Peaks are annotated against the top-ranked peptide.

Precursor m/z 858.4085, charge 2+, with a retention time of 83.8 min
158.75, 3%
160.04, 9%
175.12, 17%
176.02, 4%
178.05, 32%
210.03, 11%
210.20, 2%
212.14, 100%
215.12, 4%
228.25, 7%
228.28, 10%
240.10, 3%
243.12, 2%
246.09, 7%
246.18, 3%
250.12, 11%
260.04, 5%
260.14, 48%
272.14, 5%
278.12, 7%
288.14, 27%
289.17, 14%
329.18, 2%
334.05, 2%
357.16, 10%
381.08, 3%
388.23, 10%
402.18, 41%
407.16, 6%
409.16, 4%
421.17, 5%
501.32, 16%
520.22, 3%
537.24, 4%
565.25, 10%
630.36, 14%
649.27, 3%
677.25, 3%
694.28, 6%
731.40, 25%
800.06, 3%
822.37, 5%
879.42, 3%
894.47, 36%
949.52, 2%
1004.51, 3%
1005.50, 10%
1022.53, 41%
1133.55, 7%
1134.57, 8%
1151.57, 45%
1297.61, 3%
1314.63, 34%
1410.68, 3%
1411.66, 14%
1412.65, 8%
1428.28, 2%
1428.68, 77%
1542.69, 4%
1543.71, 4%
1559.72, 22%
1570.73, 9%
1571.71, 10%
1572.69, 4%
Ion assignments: 175.12 = y1, 388.23 = y3, 501.32 = y4, 630.36 = y5, 731.40 = y6, 894.47 = y7, 1022.53 = y8, 1151.57 = y9, 1314.63 = y10, 1428.68 = y11, 1559.72 = y12, 288.14 = b2, 402.18 = b3, 565.25 = b4, 272.14 = y2-NH3, 1004.51 = y8-H2O, 1005.50 = y8-NH3, 1133.55 = y9-H2O, 1297.61 = y10-NH3, 1410.68 = y11-H2O, 1411.66 = y11-NH3, 1542.69 = y12-NH3, 260.14 = a2, 246.09 = MN internal, 250.12 = NY-CO internal, 278.12 = NY internal, 407.16 = NYE internal, 409.16 = MNY internal, 421.17 = YEQ internal
First choice: [Carbamidomethyl]-VMNYEQYTELVNR [85%]
Modifications: carbamidomethylation on the N-terminus | Bonds covered: 11 of 12 | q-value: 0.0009 | Protein: Vitellogenin (DBV15_01195, A0A4S2JB42)

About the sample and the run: Origin (species): Temnothorax nylanderi. Proteins were subjected to digestion with trypsin. The spectra come from Q Exactive HF, and fragmentation was by HCD.